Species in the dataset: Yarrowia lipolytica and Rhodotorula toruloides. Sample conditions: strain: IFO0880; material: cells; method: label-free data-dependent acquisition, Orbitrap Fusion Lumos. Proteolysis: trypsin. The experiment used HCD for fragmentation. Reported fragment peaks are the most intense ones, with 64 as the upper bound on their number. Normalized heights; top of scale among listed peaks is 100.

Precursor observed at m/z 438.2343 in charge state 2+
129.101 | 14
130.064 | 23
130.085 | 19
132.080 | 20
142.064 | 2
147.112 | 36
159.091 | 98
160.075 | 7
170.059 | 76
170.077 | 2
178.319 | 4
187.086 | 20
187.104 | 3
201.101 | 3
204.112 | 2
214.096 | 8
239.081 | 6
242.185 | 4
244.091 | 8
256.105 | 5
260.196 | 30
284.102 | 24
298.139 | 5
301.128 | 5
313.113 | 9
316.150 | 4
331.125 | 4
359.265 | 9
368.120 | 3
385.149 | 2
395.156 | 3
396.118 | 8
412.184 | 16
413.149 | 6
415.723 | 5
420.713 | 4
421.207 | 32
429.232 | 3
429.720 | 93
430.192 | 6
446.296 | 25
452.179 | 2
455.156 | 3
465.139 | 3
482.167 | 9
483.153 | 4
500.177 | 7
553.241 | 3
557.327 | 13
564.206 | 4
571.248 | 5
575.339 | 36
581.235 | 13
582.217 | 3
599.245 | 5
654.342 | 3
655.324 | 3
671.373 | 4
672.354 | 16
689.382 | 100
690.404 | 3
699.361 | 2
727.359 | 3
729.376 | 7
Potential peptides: {"WNESVIK": "99%"}
Modifications: none | Matched intensity: 64% | Bond coverage: 6 of 6 | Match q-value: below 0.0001 | Residues the ladder does not order: none
Fragment annotation: y1 at 147.112 | y2 at 260.196 | y3 at 359.265 | y4 at 446.296 | y5 at 575.339 | y6 at 689.382 | b2 at 301.128 | y1-H2O at 129.101 | y1-NH3 at 130.085 | y2-H2O at 242.185 | y5-H2O at 557.327 | y6-H2O at 671.373 | y6-NH3 at 672.354 | b2-NH3 at 284.102 | b3-NH3 at 413.149 | b4-NH3 at 500.177 | b5-NH3 at 599.245 | p-H2O++ at 429.232 | p-NH3++ at 429.720 | int(NE) at 244.091 | int(ESV-H2O) at 298.139 | int(NES-H2O) at 313.113 | int(ESV) at 316.150 | int(NES) at 331.125 | int(NESV) at 430.192 | Imm-W at 159.091